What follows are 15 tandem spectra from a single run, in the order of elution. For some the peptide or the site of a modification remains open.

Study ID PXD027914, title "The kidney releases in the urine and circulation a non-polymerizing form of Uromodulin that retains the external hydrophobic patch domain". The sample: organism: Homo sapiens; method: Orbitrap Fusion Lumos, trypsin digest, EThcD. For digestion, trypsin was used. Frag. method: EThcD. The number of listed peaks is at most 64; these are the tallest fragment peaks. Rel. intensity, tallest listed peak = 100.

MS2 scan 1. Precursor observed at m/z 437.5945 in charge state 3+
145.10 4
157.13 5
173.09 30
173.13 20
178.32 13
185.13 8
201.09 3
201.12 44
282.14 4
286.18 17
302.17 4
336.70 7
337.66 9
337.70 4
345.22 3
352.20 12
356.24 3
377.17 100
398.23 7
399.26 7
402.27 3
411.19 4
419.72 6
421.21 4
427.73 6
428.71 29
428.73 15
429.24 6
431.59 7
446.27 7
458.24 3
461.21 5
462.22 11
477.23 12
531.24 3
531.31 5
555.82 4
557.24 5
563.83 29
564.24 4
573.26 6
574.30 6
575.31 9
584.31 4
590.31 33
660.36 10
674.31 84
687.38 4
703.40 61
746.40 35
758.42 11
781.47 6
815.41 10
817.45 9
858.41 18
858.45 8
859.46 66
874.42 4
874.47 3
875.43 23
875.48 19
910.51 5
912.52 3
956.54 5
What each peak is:
| m/z | ion |
|---|---|
| 563.83 | y10 2+ |
| 356.24 | z3 +KPK |
| 781.47 | z7 |
| 910.51 | z8 +E |
| 555.82 | z10 2+ +SI |
| 185.13 | b2 +AL |
| 402.27 | c4 |
| 531.31 | c5 +E |
| 660.36 | c6 +E |
| 956.54 | c9 +KPA |
| 157.13 | a2 |
| 431.59 | p-H2O 3+ |
Possible sequences:
1) ALSIEEKPAKPK - 90%
Modified residues: none
Monoisotopic mass: 1309.7606 Da
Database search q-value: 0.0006
Probably co-isolated: TAILSNEK, charge 2, m/z 438.25; its peaks: b2 173.09, b3 286.18, b4 399.26, y4 477.23, y5 590.31, y6 703.40

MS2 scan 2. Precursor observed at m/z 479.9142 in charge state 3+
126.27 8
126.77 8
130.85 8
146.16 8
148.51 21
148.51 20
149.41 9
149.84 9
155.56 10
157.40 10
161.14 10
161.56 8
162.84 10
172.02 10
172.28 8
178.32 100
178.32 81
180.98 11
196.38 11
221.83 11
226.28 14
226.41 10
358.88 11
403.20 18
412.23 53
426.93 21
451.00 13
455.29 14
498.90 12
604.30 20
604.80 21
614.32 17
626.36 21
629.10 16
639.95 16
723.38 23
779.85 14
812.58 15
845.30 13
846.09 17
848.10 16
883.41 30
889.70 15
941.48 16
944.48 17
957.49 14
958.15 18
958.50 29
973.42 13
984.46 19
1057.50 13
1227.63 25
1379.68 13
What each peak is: no assignments
Possible sequences: no reliable match

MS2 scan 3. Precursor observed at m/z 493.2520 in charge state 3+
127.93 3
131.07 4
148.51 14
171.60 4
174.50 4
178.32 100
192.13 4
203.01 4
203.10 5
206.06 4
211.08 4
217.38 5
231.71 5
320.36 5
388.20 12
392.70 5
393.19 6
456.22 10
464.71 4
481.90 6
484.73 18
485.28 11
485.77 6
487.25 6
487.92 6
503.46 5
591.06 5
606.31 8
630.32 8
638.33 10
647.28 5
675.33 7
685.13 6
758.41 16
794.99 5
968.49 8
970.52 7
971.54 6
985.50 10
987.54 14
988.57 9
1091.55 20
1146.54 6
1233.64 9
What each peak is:
| m/z | ion |
|---|---|
| 638.33 | y12 2+ |
| 388.20 | z4 |
| 630.32 | z6 +LE |
| 758.41 | z7 +K |
| 1146.54 | z11 |
| 203.10 | b2 +TT |
| 606.31 | c6 |
| 1091.55 | c10 |
| 1233.64 | c12 +AA |
| 487.25 | p-H2O 3+ |
Possible sequences:
1) TTISADDKLEAADK - 99%
Modified residues: none
Monoisotopic mass: 1476.7308 Da
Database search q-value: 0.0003

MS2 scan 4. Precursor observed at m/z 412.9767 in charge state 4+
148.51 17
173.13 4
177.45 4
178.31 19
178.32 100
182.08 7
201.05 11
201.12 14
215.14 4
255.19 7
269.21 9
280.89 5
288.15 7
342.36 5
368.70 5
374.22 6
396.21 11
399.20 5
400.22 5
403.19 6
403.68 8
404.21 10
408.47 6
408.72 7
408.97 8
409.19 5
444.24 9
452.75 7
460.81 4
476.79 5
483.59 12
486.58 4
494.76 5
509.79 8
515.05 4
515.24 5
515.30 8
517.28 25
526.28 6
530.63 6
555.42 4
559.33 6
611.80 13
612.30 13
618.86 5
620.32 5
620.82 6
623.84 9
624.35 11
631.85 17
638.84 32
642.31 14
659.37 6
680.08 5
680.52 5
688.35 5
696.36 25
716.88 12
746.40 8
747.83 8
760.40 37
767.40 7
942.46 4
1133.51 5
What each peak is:
| m/z | ion |
|---|---|
| 631.85 | y10 2+ |
| 483.59 | y12 3+ +DA |
| 517.28 | y13 3+ +T |
| 374.22 | z3 +DKK |
| 746.40 | z6 +LVC[Carbamidomethyl] |
| 623.84 | z10 2+ |
| 659.37 | z11 2+ +A |
| 716.88 | z12 2+ +D |
| 767.40 | z13 2+ +T |
| 201.12 | b2 +VT |
| 444.24 | b8 2+ |
| 404.21 | c4 |
| 396.21 | c7 2+ +HLH |
| 452.75 | c8 2+ +L |
| 638.84 | c11 2+ +LVC[Carbamidomethyl] |
| 696.36 | c12 2+ +D |
| 760.40 | c13 2+ +K |
| 173.13 | a2 |
| 288.15 | a3 |
| 408.47 | p-H2O 4+ |
| 408.72 | p-NH3 4+ |
| 624.35 | z10 2+ isotope |
Possible sequences:
1) VTDAHLHLLVC[Carbamidomethyl]DKK - 98%
Modified residues: carbamidomethylation on C11
Monoisotopic mass: 1647.8767 Da
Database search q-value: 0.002

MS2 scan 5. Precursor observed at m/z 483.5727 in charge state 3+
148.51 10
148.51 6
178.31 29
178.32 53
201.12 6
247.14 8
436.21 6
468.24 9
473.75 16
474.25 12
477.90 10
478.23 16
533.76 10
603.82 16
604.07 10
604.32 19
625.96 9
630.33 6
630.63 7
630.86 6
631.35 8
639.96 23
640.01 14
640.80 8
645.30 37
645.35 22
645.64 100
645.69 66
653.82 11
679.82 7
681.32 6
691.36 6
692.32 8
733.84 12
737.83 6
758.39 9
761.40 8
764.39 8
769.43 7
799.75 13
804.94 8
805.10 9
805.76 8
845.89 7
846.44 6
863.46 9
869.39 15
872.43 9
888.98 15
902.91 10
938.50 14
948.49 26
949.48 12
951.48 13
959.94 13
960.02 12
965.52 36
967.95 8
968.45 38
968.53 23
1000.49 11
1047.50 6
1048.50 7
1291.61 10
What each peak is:
| m/z | ion |
|---|---|
| 468.24 | y7 2+ |
| 653.82 | y10 2+ +WGQ |
| 436.21 | y10 3+ |
| 692.32 | z5 |
| 1047.50 | z8 +QVQ |
| 681.32 | z11 2+ +AWG |
| 630.33 | c6 |
| 758.39 | c7 +Q |
| 872.43 | c8 +N |
| 1000.49 | c9 +Q |
| 1291.61 | c11 +YQ |
| 645.30 | y10-NH3 2+ |
| 477.90 | p-NH3 3+ |
| 478.23 | p-NH3 3+ isotope |
| 1048.50 | z8 isotope |
Possible sequences:
1) AAWGQVQNQYQR - 90%
Modified residues: none
Monoisotopic mass: 1447.6957 Da
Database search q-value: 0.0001

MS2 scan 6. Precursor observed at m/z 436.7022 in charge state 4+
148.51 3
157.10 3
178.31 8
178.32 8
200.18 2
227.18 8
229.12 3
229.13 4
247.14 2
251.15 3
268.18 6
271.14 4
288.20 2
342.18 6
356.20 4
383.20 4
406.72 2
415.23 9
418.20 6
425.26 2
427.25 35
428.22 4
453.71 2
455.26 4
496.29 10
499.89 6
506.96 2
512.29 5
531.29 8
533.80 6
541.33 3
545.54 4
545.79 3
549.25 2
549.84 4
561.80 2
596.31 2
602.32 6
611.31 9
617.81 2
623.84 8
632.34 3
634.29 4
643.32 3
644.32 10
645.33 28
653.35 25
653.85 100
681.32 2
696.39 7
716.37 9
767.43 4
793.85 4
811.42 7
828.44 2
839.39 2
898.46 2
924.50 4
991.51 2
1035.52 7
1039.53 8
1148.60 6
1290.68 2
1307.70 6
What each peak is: no assignments
Possible sequences: no reliable match

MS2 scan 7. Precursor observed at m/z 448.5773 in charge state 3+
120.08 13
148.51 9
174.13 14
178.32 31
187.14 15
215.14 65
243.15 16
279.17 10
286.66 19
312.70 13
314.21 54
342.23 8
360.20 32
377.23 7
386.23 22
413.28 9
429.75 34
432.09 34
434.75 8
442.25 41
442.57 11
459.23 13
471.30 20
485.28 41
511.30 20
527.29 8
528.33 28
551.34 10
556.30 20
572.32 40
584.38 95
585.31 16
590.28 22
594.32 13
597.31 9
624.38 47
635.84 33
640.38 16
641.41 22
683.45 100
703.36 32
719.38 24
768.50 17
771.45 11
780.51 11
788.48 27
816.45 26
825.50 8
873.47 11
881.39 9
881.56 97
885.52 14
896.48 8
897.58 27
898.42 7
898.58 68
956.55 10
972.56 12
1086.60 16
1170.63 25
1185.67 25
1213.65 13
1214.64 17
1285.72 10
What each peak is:
| m/z | ion |
|---|---|
| 594.32 | y12 2+ |
| 635.84 | z13 2+ |
| 1086.60 | c12 |
| 1214.64 | c13 +Q |
| 585.31 | y12-H2O 2+ |
| 442.57 | p-H2O 3+ |
Possible sequences:
1) GVVADLGTVEGAQK - 85%
Modified residues: none
Monoisotopic mass: 1342.7092 Da
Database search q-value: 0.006
Probably co-isolated: RLPSGLFSPNVR, charge 3, m/z 448.26; its peaks: y4 485.28, b5 511.30, y5 572.32, b6 624.38, y6 719.38, b7 771.45

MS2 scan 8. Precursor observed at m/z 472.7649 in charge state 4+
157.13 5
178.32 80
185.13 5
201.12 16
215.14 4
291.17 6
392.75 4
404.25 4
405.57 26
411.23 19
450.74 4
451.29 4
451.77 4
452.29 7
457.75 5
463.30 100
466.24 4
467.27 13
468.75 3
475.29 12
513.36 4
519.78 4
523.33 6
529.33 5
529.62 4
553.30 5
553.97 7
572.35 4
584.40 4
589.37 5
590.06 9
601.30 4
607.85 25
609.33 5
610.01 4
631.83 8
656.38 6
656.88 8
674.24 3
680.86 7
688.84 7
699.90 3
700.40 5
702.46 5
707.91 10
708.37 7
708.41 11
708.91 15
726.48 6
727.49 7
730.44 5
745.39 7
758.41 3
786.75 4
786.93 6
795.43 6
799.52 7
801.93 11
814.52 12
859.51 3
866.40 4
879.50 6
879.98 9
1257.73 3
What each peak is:
| m/z | ion |
|---|---|
| 513.36 | z4 |
| 680.86 | z11 2+ |
| 786.93 | z13 2+ +LV |
| 185.13 | b2 +LA |
| 529.33 | c5 |
| 795.43 | c7 +EH |
| 688.84 | c12 2+ |
| 745.39 | c13 2+ +L |
| 801.93 | c14 2+ +L |
| 879.98 | c15 2+ +R |
| 730.44 | z6+H |
| 157.13 | a2 |
Possible sequences:
1) LADLVEHHLDTDLLRK - 75%

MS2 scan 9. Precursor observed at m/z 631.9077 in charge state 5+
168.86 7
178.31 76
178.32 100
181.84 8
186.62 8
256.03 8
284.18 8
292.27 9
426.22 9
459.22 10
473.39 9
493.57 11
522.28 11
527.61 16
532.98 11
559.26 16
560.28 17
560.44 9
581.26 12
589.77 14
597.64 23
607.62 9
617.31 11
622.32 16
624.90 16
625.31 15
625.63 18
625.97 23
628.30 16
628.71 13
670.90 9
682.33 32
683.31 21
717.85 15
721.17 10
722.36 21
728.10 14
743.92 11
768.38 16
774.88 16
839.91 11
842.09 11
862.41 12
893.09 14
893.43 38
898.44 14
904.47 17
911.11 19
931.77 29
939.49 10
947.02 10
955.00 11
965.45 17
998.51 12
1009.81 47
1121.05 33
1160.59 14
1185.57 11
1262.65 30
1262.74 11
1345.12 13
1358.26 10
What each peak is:
| m/z | ion |
|---|---|
| 683.31 | y13 2+ |
| 493.57 | y14 3+ +I |
| 898.44 | y25 3+ |
| 426.22 | z4 |
| 459.22 | z9 2+ |
| 581.26 | z11 2+ +DE |
| 722.36 | z21 3+ |
| 893.09 | z25 3+ |
| 597.64 | b16 3+ |
| 682.33 | c12 2+ |
| 717.85 | c13 2+ +A |
| 904.47 | c16 2+ +FLI |
| 955.00 | c17 2+ +T |
| 911.11 | c25 3+ |
| 628.30 | p-H2O 5+ |
| 893.43 | z25 3+ isotope |
Possible sequences:
1) FVTDYPDHKGSVAFLITSDEEGPAHHGTK - 40%

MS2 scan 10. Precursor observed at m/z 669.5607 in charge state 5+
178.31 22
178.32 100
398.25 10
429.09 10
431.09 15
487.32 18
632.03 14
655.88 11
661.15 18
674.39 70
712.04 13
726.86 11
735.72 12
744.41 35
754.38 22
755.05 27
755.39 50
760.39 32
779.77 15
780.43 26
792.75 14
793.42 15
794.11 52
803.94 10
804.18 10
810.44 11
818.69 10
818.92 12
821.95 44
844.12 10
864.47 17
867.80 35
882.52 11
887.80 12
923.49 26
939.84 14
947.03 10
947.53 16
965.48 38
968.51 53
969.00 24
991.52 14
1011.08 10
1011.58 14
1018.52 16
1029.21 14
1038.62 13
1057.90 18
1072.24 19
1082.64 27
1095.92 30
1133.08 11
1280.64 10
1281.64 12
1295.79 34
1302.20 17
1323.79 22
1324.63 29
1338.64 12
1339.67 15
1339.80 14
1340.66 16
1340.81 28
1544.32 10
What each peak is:
| m/z | ion |
|---|---|
| 1340.66 | y12 |
| 760.39 | y20 3+ |
| 754.38 | z7 |
| 965.48 | z9 +NP |
| 1324.63 | z12 +DPF |
| 726.86 | z13 2+ +K |
| 712.04 | z19 3+ |
| 755.05 | z20 3+ +E |
| 792.75 | z21 3+ +I |
| 867.80 | z23 3+ +KP |
| 487.32 | c4 |
| 744.41 | c6 +C[Carbamidomethyl]P |
| 1082.64 | c9 +KPI |
| 655.88 | c11 2+ +EV |
| 882.52 | c15 2+ |
| 947.03 | c16 2+ +E |
| 1011.08 | c17 2+ +K |
| 674.39 | c17 3+ |
| 794.11 | c20 3+ +DPF |
| 864.47 | c22 3+ +NP |
| 968.51 | c25 3+ +QPS |
| 1072.24 | c28 3+ +DPV |
| 755.39 | z7+H |
| 947.53 | c16 2+ isotope |
| 1011.58 | c17 2+ isotope |
Possible sequences:
1) DKLLC[Carbamidomethyl]PKPIEVRPVTEKDPFNPQPSDPVK - 90%
Modified residues: carbamidomethylation on C5
Monoisotopic mass: 3342.7646 Da
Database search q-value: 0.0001

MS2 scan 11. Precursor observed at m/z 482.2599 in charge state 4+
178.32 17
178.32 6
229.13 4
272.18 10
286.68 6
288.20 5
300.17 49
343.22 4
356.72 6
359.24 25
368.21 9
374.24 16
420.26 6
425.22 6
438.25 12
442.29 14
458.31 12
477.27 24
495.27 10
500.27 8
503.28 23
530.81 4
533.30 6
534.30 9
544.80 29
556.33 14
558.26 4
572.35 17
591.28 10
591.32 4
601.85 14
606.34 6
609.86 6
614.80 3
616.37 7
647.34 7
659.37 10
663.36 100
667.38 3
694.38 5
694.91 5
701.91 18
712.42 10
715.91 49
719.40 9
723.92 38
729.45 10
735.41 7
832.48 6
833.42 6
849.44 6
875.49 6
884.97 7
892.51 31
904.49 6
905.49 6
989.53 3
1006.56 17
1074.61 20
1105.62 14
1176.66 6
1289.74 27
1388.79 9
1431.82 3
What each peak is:
| m/z | ion |
|---|---|
| 558.26 | y9 2+ |
| 614.80 | y10 2+ +L |
| 884.97 | c16 2+ |
Possible sequences:
1) KGTLANLLVHDALEEM[Oxidation]R - 60%
Probably co-isolated: LDKELLYNVALR, charge 3, m/z 482.95; its peaks: y2 288.20, y3 359.24, y4 458.31, y5 572.35, b6 712.42, y6 735.41, b7 875.49, b8 989.53

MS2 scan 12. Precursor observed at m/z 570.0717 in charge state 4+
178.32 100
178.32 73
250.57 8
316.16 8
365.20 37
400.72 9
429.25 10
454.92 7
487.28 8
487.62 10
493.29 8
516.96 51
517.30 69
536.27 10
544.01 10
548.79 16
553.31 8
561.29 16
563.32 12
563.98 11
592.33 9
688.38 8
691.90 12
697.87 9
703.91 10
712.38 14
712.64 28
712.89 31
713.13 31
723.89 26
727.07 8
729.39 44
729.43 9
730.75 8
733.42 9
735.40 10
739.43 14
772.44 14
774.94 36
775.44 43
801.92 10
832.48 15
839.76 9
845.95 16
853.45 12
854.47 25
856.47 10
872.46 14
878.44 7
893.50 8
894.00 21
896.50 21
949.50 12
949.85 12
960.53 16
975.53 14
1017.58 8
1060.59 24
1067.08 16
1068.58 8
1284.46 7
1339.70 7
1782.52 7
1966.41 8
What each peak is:
| m/z | ion |
|---|---|
| 729.39 | y6 |
| 365.20 | y6 2+ |
| 400.72 | y7 2+ +A |
| 487.28 | z4 |
| 703.91 | z13 2+ |
| 772.44 | z14 2+ +H |
| 893.50 | z16 2+ +LE |
| 1067.08 | z19 2+ +SPY |
| 739.43 | b13 2+ |
| 774.94 | b14 2+ +A |
| 516.96 | b14 3+ |
| 592.33 | b16 3+ +PE |
| 735.40 | c6 |
| 872.46 | c7 +H |
| 896.50 | c16 2+ |
| 960.53 | c17 2+ +Q |
| 1060.59 | c19 2+ +LS |
| 517.30 | b14 3+ isotope |
| 775.44 | b14 2+ isotope |
Possible sequences:
1) KSPYLEHLPVLSLAPEQLSR - 90%
Modified residues: none
Monoisotopic mass: 2276.2529 Da
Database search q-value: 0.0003

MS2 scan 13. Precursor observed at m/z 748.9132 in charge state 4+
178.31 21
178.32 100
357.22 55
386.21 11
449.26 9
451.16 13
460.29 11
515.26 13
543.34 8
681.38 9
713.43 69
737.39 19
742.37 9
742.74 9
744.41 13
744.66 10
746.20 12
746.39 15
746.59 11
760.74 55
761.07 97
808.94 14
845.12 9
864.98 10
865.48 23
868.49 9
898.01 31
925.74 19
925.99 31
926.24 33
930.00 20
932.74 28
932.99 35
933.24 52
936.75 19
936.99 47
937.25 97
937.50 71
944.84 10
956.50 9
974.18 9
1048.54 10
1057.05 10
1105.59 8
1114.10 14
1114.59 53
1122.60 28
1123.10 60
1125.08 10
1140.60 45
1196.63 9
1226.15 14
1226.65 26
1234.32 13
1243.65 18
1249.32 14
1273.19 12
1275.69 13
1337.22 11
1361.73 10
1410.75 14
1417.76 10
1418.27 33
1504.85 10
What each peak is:
| m/z | ion |
|---|---|
| 460.29 | y4 |
| 713.43 | y7 +PGV |
| 357.22 | y7 2+ |
| 543.34 | z5 |
| 1273.19 | z24 2+ |
| 1337.22 | z25 2+ +Q |
| 1410.75 | z26 2+ +F |
| 1048.54 | b18 2+ |
| 1140.60 | b20 2+ +LA |
| 760.74 | b20 3+ |
| 845.12 | b23 3+ +PGV |
| 449.26 | c3 +RFQ |
| 868.49 | c15 2+ |
| 1057.05 | c18 2+ +DFD |
| 742.74 | c19 3+ +L |
| 1226.15 | c22 2+ +APG |
| 1275.69 | c23 2+ +V |
| 1361.73 | c25 2+ +AT |
| 1418.27 | c26 2+ +L |
| 1122.60 | y21-H2O 2+ |
| 1123.10 | y21-NH3 2+ |
| 744.41 | p-H2O 4+ |
| 744.66 | p-NH3 4+ |
| 761.07 | b20 3+ isotope |
| 1226.65 | c22 2+ isotope |
Possible sequences:
1) RFQVVTLEPVVLHAEDFDLAPGVATLR - 90%
Modified residues: none
Monoisotopic mass: 2991.6182 Da
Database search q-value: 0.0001

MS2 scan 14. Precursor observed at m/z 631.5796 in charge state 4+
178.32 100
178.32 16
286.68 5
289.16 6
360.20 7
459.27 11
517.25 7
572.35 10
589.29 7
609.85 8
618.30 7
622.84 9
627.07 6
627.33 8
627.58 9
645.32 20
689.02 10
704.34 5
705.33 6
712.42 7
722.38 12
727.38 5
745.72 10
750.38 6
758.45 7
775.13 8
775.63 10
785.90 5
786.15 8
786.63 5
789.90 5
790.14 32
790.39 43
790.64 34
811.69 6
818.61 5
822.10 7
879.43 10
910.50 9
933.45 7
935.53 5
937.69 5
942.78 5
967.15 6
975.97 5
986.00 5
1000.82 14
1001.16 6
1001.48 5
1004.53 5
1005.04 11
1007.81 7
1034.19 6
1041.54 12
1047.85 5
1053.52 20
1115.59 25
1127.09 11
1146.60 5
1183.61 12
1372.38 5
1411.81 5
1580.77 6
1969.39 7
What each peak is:
| m/z | ion |
|---|---|
| 289.16 | y2 +NR |
| 360.20 | y3 +A |
| 459.27 | y4 +V |
| 572.35 | y5 +I |
| 286.68 | y5 2+ |
| 758.45 | y7 +SV |
| 712.42 | z14 2+ |
| 910.50 | z18 2+ |
| 1004.53 | z20 2+ +ST |
| 1146.60 | z22 2+ +HF |
| 589.29 | b17 3+ |
| 618.30 | b18 3+ +S |
| 689.02 | b20 3+ +VI |
| 745.72 | b22 3+ +VA |
| 517.25 | c4 |
| 705.33 | c6 +ST |
| 1041.54 | c20 2+ |
| 1183.61 | c23 2+ +VAN |
| 627.07 | p-H2O 4+ |
| 627.33 | p-NH3 4+ |
| 627.58 | p-NH3 4+ isotope |
| 1005.04 | z20 2+ isotope |
Possible sequences:
1) SQHFSTHDGSAIVADLVSVIVANR - 90%
Modified residues: none
Monoisotopic mass: 2522.2877 Da
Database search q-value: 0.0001

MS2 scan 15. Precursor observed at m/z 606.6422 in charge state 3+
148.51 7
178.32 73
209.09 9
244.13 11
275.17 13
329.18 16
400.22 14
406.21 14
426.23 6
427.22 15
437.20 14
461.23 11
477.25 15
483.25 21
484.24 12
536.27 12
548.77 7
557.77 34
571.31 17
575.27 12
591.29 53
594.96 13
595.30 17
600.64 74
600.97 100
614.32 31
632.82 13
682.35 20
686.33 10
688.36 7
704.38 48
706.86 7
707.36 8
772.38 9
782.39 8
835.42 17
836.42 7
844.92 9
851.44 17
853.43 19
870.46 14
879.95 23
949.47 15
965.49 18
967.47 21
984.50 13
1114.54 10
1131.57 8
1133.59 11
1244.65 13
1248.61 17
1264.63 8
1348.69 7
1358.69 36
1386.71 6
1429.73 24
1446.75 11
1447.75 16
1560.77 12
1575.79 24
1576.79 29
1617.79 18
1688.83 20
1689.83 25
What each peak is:
| m/z | ion |
|---|---|
| 275.17 | y3 +GAK |
| 406.21 | y4 +M |
| 477.25 | y5 +A |
| 591.29 | y6 +N |
| 704.38 | y7 +L |
| 851.44 | y8 +F |
| 426.23 | y8 2+ |
| 965.49 | y9 +N |
| 483.25 | y9 2+ |
| 1264.63 | y12 +DLA |
| 632.82 | y12 2+ |
| 682.35 | y13 2+ +V |
| 461.23 | z5 |
| 575.27 | z6 +N |
| 688.36 | z7 +L |
| 835.42 | z8 +F |
| 949.47 | z9 +N |
| 1133.59 | z11 +LA |
| 1248.61 | z12 +D |
| 1446.75 | z14 +VV |
| 1575.79 | z15 +E |
| 782.39 | b7 |
| 853.43 | b8 +A |
| 967.47 | b9 +N |
| 1114.54 | b10 +F |
| 244.13 | c2 +EP |
| 571.31 | c5 +EVV |
| 686.33 | c6 +D |
| 870.46 | c8 +LA |
| 984.50 | c9 +N |
| 1131.57 | c10 +F |
| 1244.65 | c11 +L |
| 1358.69 | c12 +N |
| 1429.73 | c13 +A |
| 1560.77 | c14 +M |
| 1617.79 | c15 +G |
| 1688.83 | c16 +A |
| 836.42 | y16-NH3 2+ |
| 1348.69 | z13+H |
| 1447.75 | z14+H |
| 1576.79 | z15+H |
| 209.09 | b2-H2O |
| 437.20 | b4-H2O |
| 536.27 | b5-H2O |
| 600.64 | p-H2O 3+ |
| 600.97 | p-NH3 3+ |
| 1689.83 | c16 isotope |
Possible sequences:
1) EPEVVDLANFLNAMGAK - 99%
Modified residues: none
Monoisotopic mass: 1816.9029 Da
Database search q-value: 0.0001